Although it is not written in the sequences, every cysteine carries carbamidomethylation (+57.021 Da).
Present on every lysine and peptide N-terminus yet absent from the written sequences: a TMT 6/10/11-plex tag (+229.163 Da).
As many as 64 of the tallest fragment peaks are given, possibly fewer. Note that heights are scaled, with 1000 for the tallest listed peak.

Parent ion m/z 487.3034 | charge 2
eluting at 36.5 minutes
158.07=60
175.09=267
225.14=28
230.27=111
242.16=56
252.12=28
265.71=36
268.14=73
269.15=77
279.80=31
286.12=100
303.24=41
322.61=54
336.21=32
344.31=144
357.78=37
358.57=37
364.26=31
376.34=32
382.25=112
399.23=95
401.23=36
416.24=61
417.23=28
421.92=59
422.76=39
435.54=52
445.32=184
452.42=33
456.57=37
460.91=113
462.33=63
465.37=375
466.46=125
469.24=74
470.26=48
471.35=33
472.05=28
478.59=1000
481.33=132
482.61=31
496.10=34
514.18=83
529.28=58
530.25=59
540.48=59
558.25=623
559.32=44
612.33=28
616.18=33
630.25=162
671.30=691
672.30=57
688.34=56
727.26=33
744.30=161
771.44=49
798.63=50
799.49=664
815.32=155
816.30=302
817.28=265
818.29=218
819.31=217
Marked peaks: {"y1-NH3": 158.07, "y1": 175.09, "y2-NH3": 286.12, "y2": 303.24, "y6++": 344.31, "y3-NH3": 399.23, "y3": 416.24, "b3": 445.32, "p-H2O++": 478.59, "y4": 529.28, "b4": 558.25, "b4 M+1": 559.32, "b5": 671.30, "b5 M+1": 672.30, "b6": 799.49}
Rank 1: GASLLQR
Estimated probability: 0.99
Matched intensity: 50%
Protein's organism: Mus musculus

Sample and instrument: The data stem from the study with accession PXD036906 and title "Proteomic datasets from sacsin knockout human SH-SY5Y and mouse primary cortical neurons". Taxon: Mus musculus. Digestion of the proteins employed trypsin. Peptides were fragmented with CID. Fragments were measured at unit resolution, so match them within 0.5 m/z.